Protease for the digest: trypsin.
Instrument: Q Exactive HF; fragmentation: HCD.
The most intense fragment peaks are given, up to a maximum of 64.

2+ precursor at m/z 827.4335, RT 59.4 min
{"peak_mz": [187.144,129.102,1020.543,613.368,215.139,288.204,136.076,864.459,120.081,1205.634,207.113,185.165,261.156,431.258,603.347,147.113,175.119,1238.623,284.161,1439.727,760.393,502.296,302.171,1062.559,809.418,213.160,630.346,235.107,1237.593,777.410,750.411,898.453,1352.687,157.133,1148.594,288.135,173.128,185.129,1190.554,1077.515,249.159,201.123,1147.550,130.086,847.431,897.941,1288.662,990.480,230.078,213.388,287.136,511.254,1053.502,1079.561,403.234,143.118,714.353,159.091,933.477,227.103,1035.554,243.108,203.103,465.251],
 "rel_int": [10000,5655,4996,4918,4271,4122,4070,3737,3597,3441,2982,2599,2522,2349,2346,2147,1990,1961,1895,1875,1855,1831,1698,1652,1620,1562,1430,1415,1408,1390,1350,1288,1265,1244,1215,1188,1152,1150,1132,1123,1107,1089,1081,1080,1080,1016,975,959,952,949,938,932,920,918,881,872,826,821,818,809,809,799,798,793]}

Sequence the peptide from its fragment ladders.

For precursor m/z 827.4335 and charge 2+: neutral mass 1652.852 Da.

y ions in order from the C-terminus, measured from water plus a proton (19.018):
y1 147.113: +128.095 = K
y2 261.156: +114.043 = N
y4 431.258: +170.102 = a gap consistent with A + V, or G + L/I
y5 502.296: +71.038 = A
y6 603.347: +101.051 = T
y7 750.411: +147.064 = F
y8 864.459: +114.048 = N
y 1020.543: +156.084 = a gap consistent with R, or G + V
y 1148.594: +128.051 = Q
y 1205.634: +57.040 = G
y 1352.687: +147.053 = F
y 1439.727: +87.040 = S
From the last y ion to the whole peptide (MH+): 214.13 = a gap consistent with L/I + T

Beginning at a proton (1.007), read the b ions from the N-terminus:
b2 215.139: +214.132 = a gap consistent with L/I + T
b3 302.171: +87.032 = S

The steps fix <gap 214.132>SFGQ<gap 156.084>NFTA<gap 170.102>NK, where a mass stands for residues that they leave open.

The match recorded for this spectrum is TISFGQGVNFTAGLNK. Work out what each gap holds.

214.132: TI, 214.132 by calculation
156.084: GV, 156.090 by calculation
170.102: GL, 170.106 by calculation
Its calculated mass is 1652.852 Da, and the precursor gives 1652.852.

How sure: 99%
Explained peaks:
m/z 120.081: imm(F)
m/z 129.102: y1-H2O
m/z 130.086: y1-NH3
m/z 147.113: y1
m/z 173.128: internal IS-CO
m/z 187.144: a2
m/z 201.123: internal IS
m/z 207.113: internal SF-CO
m/z 215.139: b2
m/z 235.107: internal SF
m/z 243.108: internal GQG
m/z 261.156: y2
m/z 284.161: b3-H2O
m/z 302.171: b3
m/z 431.258: y4
m/z 502.296: y5
m/z 603.347: y6
m/z 750.411: y7
m/z 847.431: y8-NH3
m/z 864.459: y8
m/z 1020.543: y10
m/z 1148.594: y11
m/z 1205.634: y12
m/z 1352.687: y13
m/z 1439.727: y14